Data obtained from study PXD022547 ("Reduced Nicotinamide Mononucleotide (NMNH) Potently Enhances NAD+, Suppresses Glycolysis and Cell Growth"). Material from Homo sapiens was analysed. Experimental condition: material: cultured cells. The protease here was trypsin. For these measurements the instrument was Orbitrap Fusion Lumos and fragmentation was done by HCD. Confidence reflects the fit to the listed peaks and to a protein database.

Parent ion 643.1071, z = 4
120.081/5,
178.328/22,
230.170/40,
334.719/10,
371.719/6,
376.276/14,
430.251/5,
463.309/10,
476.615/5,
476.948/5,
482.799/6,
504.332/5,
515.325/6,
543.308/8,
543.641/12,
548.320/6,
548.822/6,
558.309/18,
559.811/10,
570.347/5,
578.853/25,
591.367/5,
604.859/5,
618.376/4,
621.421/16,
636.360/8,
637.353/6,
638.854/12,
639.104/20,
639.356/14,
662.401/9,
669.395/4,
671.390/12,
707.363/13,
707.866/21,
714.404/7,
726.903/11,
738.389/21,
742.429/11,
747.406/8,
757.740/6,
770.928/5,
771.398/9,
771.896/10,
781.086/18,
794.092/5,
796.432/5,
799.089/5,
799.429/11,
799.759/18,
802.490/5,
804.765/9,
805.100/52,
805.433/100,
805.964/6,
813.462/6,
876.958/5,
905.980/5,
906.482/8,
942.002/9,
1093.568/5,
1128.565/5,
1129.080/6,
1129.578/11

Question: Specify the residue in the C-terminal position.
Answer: K (lysine).

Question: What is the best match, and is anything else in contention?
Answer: (tmt)-AEQLAAEAERDQPLRAQSK(tmt)
Match confidence: confident

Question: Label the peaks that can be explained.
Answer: 230.170 = intact tag, 376.276 = y(1)+, 430.251 = b(2)+, 463.309 = y(2)+, 476.615 = y(10)+++, 476.948 = y(10)+++ M+1, 543.308 = y(12)+++, 543.641 = y(12)+++ M+1, 558.309 = b(3)+, 570.347 = y(8)-NH3++, 578.853 = y(8)++, 591.367 = y(3)+, 636.360 = y(9)++, 638.854 = precursor-NH3++++, 639.104 = precursor-NH3++++ M+1, 639.356 = precursor-NH3++++ M+2, 662.401 = y(4)+, 671.390 = b(4)+, 707.363 = b(11)++, 707.866 = b(11)++ M+1, 742.429 = b(5)+, 771.398 = b(12)++, 771.896 = b(12)++ M+1, 796.432 = b(6)-NH3+, 813.462 = b(6)+, 905.980 = y(14)-NH3++, 906.482 = y(14)-NH3++ M+1